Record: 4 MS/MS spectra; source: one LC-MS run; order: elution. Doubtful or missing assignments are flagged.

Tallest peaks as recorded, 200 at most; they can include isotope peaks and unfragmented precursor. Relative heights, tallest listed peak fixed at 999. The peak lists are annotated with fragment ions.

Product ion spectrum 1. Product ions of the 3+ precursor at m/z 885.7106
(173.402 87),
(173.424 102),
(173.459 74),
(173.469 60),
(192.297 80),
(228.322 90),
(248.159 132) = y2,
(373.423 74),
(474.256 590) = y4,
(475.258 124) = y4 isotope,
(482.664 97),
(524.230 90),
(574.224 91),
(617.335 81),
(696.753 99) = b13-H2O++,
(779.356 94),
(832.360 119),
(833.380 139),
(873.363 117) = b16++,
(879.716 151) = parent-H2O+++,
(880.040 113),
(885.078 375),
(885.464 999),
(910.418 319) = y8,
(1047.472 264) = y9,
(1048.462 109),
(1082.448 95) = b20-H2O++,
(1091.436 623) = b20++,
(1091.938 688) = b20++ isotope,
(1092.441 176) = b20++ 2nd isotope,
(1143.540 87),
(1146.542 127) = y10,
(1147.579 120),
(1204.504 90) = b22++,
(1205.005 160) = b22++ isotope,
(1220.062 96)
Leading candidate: C[+58.0055]TGC[+58.0055]EKDADGNVTVVHGTYDPETK (0.60)

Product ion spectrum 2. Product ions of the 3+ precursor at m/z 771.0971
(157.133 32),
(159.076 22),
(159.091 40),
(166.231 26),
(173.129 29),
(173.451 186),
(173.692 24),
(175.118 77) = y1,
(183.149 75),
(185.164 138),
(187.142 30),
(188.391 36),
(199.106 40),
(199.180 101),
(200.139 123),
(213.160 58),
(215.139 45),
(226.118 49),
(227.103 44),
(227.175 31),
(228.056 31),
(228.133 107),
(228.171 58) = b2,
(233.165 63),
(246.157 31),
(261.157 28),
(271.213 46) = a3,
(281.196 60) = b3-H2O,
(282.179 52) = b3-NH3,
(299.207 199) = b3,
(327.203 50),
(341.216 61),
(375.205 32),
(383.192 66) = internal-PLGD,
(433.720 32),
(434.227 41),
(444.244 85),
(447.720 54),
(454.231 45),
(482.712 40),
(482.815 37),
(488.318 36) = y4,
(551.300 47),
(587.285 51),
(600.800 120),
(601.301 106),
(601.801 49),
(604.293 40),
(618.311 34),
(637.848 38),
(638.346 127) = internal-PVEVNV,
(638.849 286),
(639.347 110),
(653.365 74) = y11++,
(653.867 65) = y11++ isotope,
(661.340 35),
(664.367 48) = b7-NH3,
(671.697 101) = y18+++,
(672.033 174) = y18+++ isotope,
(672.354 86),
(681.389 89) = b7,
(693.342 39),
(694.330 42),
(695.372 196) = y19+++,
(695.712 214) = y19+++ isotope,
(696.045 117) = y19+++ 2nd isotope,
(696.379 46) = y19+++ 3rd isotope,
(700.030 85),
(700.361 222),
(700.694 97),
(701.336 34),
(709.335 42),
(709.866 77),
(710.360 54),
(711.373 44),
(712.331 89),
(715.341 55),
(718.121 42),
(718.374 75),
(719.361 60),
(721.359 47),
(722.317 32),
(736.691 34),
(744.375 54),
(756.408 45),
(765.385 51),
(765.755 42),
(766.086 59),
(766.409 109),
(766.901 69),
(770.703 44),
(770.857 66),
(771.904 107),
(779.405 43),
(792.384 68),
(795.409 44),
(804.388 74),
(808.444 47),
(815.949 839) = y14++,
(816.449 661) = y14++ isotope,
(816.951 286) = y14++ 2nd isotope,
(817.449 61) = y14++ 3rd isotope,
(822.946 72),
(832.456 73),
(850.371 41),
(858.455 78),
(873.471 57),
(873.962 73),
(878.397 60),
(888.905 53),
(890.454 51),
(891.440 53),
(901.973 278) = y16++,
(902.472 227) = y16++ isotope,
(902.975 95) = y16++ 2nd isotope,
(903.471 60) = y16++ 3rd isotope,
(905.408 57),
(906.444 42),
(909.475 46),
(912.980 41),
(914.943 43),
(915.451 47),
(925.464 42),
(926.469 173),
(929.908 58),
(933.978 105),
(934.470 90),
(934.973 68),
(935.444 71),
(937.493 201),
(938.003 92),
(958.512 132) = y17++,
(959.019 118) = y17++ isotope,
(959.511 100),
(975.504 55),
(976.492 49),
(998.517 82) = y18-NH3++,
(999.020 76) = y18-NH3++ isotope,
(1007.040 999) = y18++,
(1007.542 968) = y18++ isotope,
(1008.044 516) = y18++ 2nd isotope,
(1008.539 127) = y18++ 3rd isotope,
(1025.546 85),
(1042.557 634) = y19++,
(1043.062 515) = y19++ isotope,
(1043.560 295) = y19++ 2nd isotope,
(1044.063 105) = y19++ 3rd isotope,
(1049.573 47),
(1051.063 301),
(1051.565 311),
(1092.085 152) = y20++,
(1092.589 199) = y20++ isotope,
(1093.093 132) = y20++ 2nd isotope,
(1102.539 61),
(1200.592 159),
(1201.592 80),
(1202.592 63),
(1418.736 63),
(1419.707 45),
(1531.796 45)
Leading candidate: KVAPLGDPVEVNVRGYELSLR (0.90)
Modifications: none
Matched intensity: 53%

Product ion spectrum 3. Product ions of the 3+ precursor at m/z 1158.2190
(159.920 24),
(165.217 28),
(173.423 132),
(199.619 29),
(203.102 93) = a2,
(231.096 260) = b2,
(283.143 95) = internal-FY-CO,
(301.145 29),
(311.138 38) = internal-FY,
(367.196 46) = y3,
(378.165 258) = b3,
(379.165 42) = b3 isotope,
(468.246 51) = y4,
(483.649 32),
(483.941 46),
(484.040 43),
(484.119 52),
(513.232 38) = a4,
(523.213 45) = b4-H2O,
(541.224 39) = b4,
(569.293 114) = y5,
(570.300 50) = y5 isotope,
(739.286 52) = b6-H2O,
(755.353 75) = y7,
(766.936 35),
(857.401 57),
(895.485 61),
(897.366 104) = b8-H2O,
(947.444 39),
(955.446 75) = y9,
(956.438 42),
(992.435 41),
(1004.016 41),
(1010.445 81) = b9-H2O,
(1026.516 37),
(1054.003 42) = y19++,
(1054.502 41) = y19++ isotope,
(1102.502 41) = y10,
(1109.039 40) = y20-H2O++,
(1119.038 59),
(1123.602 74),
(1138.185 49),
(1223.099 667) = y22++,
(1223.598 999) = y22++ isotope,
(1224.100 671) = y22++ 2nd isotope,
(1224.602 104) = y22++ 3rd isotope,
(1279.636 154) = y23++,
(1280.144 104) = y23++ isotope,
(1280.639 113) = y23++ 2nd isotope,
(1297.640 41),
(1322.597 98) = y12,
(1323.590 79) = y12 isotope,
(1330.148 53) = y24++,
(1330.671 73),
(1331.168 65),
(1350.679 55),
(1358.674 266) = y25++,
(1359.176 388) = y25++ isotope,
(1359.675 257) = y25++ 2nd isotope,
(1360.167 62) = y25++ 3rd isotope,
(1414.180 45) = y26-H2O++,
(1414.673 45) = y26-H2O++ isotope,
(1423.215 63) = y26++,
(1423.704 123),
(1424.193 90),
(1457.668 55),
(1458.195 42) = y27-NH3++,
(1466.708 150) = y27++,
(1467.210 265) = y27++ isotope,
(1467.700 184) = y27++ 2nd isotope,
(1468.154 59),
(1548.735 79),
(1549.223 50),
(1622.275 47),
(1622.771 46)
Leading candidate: TEFYSEGTIPLQTLRADIDYGFAEADTTYGK (0.99)
Modifications: none
Matched intensity: 79%

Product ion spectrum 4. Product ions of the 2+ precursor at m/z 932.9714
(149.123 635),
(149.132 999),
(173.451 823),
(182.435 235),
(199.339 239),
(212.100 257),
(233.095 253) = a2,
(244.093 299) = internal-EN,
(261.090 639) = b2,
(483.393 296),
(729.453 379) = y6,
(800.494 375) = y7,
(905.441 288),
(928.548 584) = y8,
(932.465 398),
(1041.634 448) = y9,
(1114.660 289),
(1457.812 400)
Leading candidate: MEFTADELQAIENILK (0.90)
Modifications: none
Matched intensity: 38%
From protein: Oxidoreductase, aldo/keto reductase family protein (CLOSTASPAR_00441, C0CTZ2)
Location: 314-329

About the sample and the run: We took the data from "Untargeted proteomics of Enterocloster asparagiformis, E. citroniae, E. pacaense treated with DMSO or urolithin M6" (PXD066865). Experimental condition: material: cell lysate; treatment: vehicle (DMSO); time: 4 h. Digestion protease: trypsin. The instrument was Orbitrap Fusion.